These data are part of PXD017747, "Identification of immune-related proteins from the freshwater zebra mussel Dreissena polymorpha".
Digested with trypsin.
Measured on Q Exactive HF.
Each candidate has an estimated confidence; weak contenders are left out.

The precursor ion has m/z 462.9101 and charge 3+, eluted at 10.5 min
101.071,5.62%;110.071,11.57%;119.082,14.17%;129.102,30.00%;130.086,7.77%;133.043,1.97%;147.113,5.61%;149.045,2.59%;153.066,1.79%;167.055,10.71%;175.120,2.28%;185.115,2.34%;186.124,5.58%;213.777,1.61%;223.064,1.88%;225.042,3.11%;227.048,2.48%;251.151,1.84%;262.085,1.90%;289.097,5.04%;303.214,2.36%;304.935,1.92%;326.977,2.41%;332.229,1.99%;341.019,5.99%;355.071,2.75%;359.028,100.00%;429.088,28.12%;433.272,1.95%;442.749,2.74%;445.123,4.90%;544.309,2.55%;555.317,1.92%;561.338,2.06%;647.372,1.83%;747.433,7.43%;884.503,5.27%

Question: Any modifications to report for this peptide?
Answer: Yes, namely carbamidomethylation on C2.

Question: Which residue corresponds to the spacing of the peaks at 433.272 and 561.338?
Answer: The peaks are 128.066 apart, matching glutamine (Q) with residue mass 128.059.

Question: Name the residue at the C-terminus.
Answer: K = lysine.

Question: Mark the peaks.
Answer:
immonium Q	101.071
immonium H	110.071
y1-H2O	129.102
y1-NH3	130.086
immonium C(cam)	133.043
y1	147.113
b2	262.085
y3	332.229
y4	433.272
y8++	442.749
y5-NH3	544.309
y5	561.338
y7	747.433
y8	884.503

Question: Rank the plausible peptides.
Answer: TC(cam)QLHSVQTGKK
Confidence: 99%

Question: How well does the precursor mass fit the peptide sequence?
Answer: Calculation gives m/z 462.9101, hence an error of 0.0 ppm.

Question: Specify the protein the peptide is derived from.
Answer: Cystatin domain-containing protein (DPMN_051147, A0A9D4CHD3), residues 85 to 96.